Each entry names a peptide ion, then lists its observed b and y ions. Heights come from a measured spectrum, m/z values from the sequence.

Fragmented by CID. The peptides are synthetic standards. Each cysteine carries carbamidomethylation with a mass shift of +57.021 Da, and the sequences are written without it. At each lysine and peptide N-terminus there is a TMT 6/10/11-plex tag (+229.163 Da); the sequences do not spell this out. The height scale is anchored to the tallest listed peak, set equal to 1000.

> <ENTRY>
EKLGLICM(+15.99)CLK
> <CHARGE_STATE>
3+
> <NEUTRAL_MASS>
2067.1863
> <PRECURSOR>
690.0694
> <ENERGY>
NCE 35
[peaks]
[325.1989]=10 [y_3^2]
[359.2128]=110 [b_1]
[376.2757]=320 [y_1]
[398.7166]=40 [y_4^2]
[415.2810]=90 [b_3^2]
[443.7917]=240 [b_4^2]
[478.7319]=140 [y_5^2]
[489.3598]=220 [y_2]
[500.3338]=540 [b_5^2]
[535.2739]=50 [y_6^2]
[556.8758]=1000 [b_6^2]
[591.8160]=110 [y_7^2]
[620.3267]=30 [y_8^2]
[636.8911]=590 [b_7^2]
[649.3904]=400 [y_3]
[676.8687]=30 [y_9^2]
[710.4088]=100 [b_8^2]
[716.4707]=30 [b_2]
[790.4241]=140 [b_9^2]
[796.4258]=150 [y_4]
[829.5547]=40 [b_3]
[846.9662]=100 [b_10^2]
[855.4977]=110 [y_10^2]
[886.5762]=40 [b_4]
[956.4565]=690 [y_5]
[999.6603]=140 [b_5]
[1069.5405]=70 [y_6]
[1112.7444]=150 [b_6]
[1182.6246]=20 [y_7]
[1239.6461]=30 [y_8]
[1272.7750]=20 [b_7]
[1352.7301]=10 [y_9]
//

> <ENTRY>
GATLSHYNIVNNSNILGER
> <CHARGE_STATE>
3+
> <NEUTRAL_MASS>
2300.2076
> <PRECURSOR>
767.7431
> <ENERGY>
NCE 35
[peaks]
[304.1616]=10 [y_2]
[361.1830]=100 [y_3]
[398.7294]=240 [b_6^2]
[451.7382]=100 [y_8^2]
[459.2765]=20 [b_3]
[474.2671]=120 [y_4]
[480.2610]=290 [b_7^2]
[508.7596]=10 [y_9^2]
[537.2825]=1000 [b_8^2]
[558.2938]=20 [y_10^2]
[572.3605]=100 [b_4]
[587.3511]=50 [y_5]
[593.8245]=850 [b_9^2]
[614.8359]=40 [y_11^2]
[643.3588]=270 [b_10^2]
[659.3926]=180 [b_5]
[671.8573]=30 [y_12^2]
[700.3802]=240 [b_11^2]
[701.3940]=100 [y_6]
[753.3890]=200 [y_13^2]
[757.4017]=120 [b_12^2]
[788.4261]=110 [y_7]
[796.4515]=90 [b_6]
[800.9177]=80 [b_13^2]
[821.9185]=40 [y_14^2]
[857.9391]=120 [b_14^2]
[865.4344]=20 [y_15^2]
[902.4690]=210 [y_8]
[914.4812]=180 [b_15^2]
[959.5148]=30 [b_7]
[971.0232]=180 [b_16^2]
[972.5003]=70 [y_17^2]
[999.5339]=100 [b_17^2]
[1016.5120]=330 [y_9]
[1064.0553]=110 [b_18^2]
[1073.5577]=360 [b_8]
[1115.5803]=350 [y_10]
[1186.6418]=20 [b_9]
[1228.6644]=50 [y_11]
[1285.7102]=10 [b_10]
[1342.7074]=100 [y_12]
[1399.7532]=30 [b_11]
[1505.7706]=20 [y_13]
//

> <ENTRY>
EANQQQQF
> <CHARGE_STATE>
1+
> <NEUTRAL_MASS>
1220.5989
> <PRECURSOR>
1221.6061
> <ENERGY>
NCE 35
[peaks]
[359.2128]=30 [b_1]
[430.2499]=70 [b_2]
[544.2928]=120 [b_3]
[672.3514]=310 [b_4]
[792.3635]=10 [y_6]
[800.4100]=560 [b_5]
[863.4006]=30 [y_7]
[928.4686]=750 [b_6]
[1056.5271]=1000 [b_7]
//

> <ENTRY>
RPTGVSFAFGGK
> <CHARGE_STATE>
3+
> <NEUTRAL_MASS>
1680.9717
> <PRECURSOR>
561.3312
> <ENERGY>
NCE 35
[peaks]
[319.1972]=70 [y_4^2]
[321.2003]=20 [b_4^2]
[370.7345]=20 [b_5^2]
[376.2757]=80 [y_1]
[386.2713]=30 [b_1]
[414.2505]=140 [b_6^2]
[433.2972]=300 [y_2]
[483.3241]=20 [b_2]
[487.7847]=410 [b_7^2]
[490.3187]=1000 [y_3]
[523.3032]=890 [b_8^2]
[549.8109]=20 [y_9^2]
[584.3718]=10 [b_3]
[596.8375]=450 [b_9^2]
[625.3481]=320 [b_10^2]
[637.3871]=560 [y_4]
[641.3932]=10 [b_4]
[648.8611]=10 [y_11^2]
[653.8589]=70 [b_11^2]
[708.4242]=190 [y_5]
[740.4617]=50 [b_5]
[827.4937]=60 [b_6]
[855.4926]=30 [y_6]
[942.5247]=20 [y_7]
[974.5621]=60 [b_7]
[1045.5992]=130 [b_8]
//

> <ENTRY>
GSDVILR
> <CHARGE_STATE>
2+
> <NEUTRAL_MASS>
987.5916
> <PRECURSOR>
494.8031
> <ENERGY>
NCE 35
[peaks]
[175.1190]=300 [y_1]
[287.1917]=30 [b_1]
[288.2030]=50 [y_2]
[374.2237]=50 [b_2]
[401.2871]=40 [y_3]
[489.2506]=820 [b_3]
[500.3555]=1000 [y_4]
[588.3190]=500 [b_4]
[615.3824]=30 [y_5]
[701.4031]=810 [b_5]
[702.4145]=300 [y_6]
[814.4872]=440 [b_6]
//

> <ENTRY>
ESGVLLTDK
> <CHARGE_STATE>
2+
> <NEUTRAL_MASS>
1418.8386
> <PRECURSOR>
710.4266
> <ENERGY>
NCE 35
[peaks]
[359.2128]=210 [b_1]
[376.2757]=1000 [y_1]
[446.2448]=100 [b_2]
[491.3027]=140 [y_2]
[503.2663]=220 [b_3]
[592.3503]=330 [y_3]
[602.3347]=510 [b_4]
[705.4344]=20 [y_4]
[715.4188]=230 [b_5]
[818.5185]=370 [y_5]
[828.5028]=290 [b_6]
[917.5869]=60 [y_6]
[929.5505]=110 [b_7]
[974.6083]=130 [y_7]
[1044.5775]=880 [b_8]
[1061.6404]=290 [y_8]
//

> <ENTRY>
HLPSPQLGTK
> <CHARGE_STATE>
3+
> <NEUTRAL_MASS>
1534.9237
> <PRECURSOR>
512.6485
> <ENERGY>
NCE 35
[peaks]
[324.2181]=40 [y_4^2]
[332.7026]=20 [b_4^2]
[367.2291]=30 [b_1]
[376.2757]=120 [y_1]
[381.2290]=20 [b_5^2]
[436.7738]=440 [y_6^2]
[445.2583]=950 [b_6^2]
[477.3234]=190 [y_2]
[480.3132]=160 [b_2]
[501.8003]=1000 [b_7^2]
[528.8162]=80 [y_8^2]
[530.3110]=210 [b_8^2]
[534.3448]=630 [y_3]
[580.8349]=100 [b_9^2]
[585.3582]=20 [y_9^2]
[647.4290]=250 [y_4]
[664.3979]=310 [b_4]
[775.4875]=20 [y_5]
[889.5093]=30 [b_6]
//

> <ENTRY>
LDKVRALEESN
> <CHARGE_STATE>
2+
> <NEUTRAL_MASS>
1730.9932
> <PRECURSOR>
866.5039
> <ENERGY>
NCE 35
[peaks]
[343.2543]=70 [b_1]
[458.2812]=540 [b_2]
[459.2380]=50 [y_8^2]
[478.1780]=10 [y_4]
[535.8580]=200 [b_5^2]
[571.3765]=130 [b_6^2]
[627.9185]=180 [b_7^2]
[637.8669]=610 [y_9^2]
[662.2991]=20 [y_6]
[692.4398]=1000 [b_8^2]
[695.3804]=100 [y_10^2]
[756.9611]=770 [b_9^2]
[800.4772]=760 [b_10^2]
[815.5391]=130 [b_3]
[818.4003]=130 [y_7]
[914.6075]=90 [b_4]
[917.4687]=60 [y_8]
[1070.7086]=40 [b_5]
[1141.7457]=20 [b_6]
[1254.8298]=20 [b_7]
[1274.7266]=310 [y_9]
[1383.8724]=20 [b_8]
[1389.7535]=70 [y_10]
[1512.9150]=10 [b_9]
//

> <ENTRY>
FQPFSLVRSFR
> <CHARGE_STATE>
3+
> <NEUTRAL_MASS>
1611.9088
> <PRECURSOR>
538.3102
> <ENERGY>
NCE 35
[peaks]
[175.1190]=90 [y_1]
[322.1874]=40 [y_2]
[332.6981]=60 [y_5^2]
[377.2386]=140 [b_1]
[389.2401]=40 [y_6^2]
[409.2194]=200 [y_3]
[432.7561]=30 [y_7^2]
[505.2972]=1000 [b_2]
[506.2903]=300 [y_8^2]
[554.8167]=260 [y_9^2]
[565.3205]=20 [y_4]
[602.8557]=210 [b_8^2]
[618.8460]=180 [y_10^2]
[646.3716]=100 [b_9^2]
[664.3889]=20 [y_5]
[719.9059]=510 [b_10^2]
[749.4184]=110 [b_4]
[777.4730]=20 [y_6]
[836.4504]=140 [b_5]
[864.5050]=30 [y_7]
[949.5345]=70 [b_6]
[1048.6029]=40 [b_7]
[1108.6262]=20 [y_9]
//

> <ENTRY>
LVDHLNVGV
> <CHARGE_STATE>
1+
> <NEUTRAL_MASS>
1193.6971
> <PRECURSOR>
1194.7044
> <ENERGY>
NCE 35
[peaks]
[442.3227]=30 [b_2]
[557.3496]=500 [b_3]
[638.3621]=100 [y_6]
[694.4086]=270 [b_4]
[753.3890]=40 [y_7]
[807.4926]=310 [b_5]
[852.4574]=40 [y_8]
[921.5355]=500 [b_6]
[1020.6039]=1000 [b_7]
[1077.6254]=280 [b_8]
//

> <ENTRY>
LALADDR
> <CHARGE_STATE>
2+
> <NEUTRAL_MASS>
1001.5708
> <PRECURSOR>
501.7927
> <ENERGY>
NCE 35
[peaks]
[175.1190]=240 [y_1]
[290.1459]=900 [y_2]
[343.2543]=60 [b_1]
[414.2914]=70 [b_2]
[527.3754]=70 [b_3]
[589.2940]=20 [y_5]
[598.4125]=60 [b_4]
[660.3311]=50 [y_6]
[713.4395]=1000 [b_5]
[828.4664]=220 [b_6]
//

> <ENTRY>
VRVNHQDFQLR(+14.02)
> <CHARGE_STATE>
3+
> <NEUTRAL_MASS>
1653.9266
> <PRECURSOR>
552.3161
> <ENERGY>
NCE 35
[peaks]
[189.1346]=100 [y_1]
[243.1735]=30 [b_2^2]
[302.2187]=100 [y_2]
[329.2386]=20 [b_1]
[346.6899]=20 [y_5^2]
[349.7292]=70 [b_4^2]
[410.7192]=60 [y_6^2]
[418.2586]=130 [b_5^2]
[430.2773]=40 [y_3]
[479.2487]=60 [y_7^2]
[482.2879]=110 [b_6^2]
[485.3397]=30 [b_2]
[536.2701]=150 [y_8^2]
[539.8014]=1000 [b_7^2]
[577.3456]=520 [y_4]
[584.4081]=30 [b_3]
[585.8044]=30 [y_9^2]
[613.3356]=200 [b_8^2]
[663.8549]=80 [y_10^2]
[677.3649]=770 [b_9^2]
[692.3726]=200 [y_5]
[698.4510]=50 [b_4]
[733.9069]=230 [b_10^2]
[820.4312]=110 [y_6]
[835.5100]=30 [b_5]
[957.4901]=30 [y_7]
//

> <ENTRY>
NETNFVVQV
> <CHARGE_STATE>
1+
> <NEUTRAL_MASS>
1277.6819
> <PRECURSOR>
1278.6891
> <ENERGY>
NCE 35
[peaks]
[473.2557]=50 [b_2]
[574.3034]=50 [b_3]
[688.3463]=180 [b_4]
[835.4147]=530 [b_5]
[934.4832]=1000 [b_6]
[935.4833]=50 [y_8]
[1033.5516]=1000 [b_7]
[1161.6101]=720 [b_8]
//

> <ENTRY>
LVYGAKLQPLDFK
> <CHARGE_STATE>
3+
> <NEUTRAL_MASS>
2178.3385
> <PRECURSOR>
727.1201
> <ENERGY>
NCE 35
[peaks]
[343.2543]=163 [b_1]
[376.2757]=395 [y_1]
[424.7576]=23 [y_5^2]
[442.3227]=116 [b_2]
[523.3442]=465 [y_2]
[545.3289]=23 [y_7^2]
[545.8549]=186 [b_6^2]
[602.3969]=233 [b_7^2]
[605.3860]=116 [b_3]
[638.3711]=116 [y_3]
[662.4075]=93 [b_4]
[666.4262]=1000 [b_8^2]
[714.9526]=186 [b_9^2]
[733.4446]=47 [b_5]
[751.4551]=93 [y_4]
[759.4764]=47 [y_9^2]
[771.4946]=116 [b_10^2]
[787.9872]=93 [y_10^2]
[829.0081]=674 [b_11^2]
[848.5079]=442 [y_5]
[869.5188]=372 [y_11^2]
[902.5423]=116 [b_12^2]
[919.0530]=395 [y_12^2]
[976.5665]=93 [y_6]
[1089.6505]=23 [y_7]
[1090.7025]=23 [b_6]
//